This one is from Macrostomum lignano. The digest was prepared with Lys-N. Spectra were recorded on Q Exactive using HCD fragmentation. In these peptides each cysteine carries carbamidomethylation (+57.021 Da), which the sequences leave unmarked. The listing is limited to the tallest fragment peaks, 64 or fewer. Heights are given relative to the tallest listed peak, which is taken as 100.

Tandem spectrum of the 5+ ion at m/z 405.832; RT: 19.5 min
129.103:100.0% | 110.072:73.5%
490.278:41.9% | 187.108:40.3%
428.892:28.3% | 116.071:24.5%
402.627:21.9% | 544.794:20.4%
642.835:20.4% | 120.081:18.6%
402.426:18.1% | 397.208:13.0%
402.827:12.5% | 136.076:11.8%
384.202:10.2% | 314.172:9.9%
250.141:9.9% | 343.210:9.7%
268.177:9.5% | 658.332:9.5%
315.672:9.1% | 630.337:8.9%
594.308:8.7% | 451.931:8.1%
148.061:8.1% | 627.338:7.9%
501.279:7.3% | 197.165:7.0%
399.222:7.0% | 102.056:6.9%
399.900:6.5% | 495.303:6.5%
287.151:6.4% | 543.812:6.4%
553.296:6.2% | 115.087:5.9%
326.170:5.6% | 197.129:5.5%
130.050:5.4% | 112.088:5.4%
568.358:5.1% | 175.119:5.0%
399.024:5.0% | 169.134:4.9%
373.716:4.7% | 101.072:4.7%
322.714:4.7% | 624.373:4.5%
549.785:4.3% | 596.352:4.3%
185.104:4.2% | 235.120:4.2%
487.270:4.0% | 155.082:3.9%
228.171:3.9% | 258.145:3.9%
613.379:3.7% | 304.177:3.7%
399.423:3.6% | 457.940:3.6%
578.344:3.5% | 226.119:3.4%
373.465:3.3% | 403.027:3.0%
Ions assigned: 116.071 y1 +P; 187.108 y2 +A; 343.210 y3 +R; 490.278 y4 +F; 627.338 y5 +H; 314.172 y5 2+; 594.308 y10 2+; 642.835 y11 2+ +P; 428.892 y11 3+; 613.379 b5; 268.177 b2-NH3; 495.303 b4-NH3; 596.352 b5-NH3; 402.426 precursor-NH3 5+; 155.082 int. GP; 304.177 int. FR; 658.332 int. PSRGPY; 110.072 imm H; 112.088 imm R-NH3; 120.081 imm F; 136.076 imm Y; 402.627 precursor-NH3 5+ isotope; 402.827 precursor-NH3 5+ 2nd isotope; 403.027 precursor-NH3 5+ 3rd isotope
Plausible peptides:
- KRLNTKPSRGPYHFRAP - secure
Modified residues: none
Theoretical neutral mass: 2024.1180 Da
Bond coverage: 8 of 16
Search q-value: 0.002
Cleavage: one end was not made by the enzyme
Order taken from the database: K1-T5, S8-Y12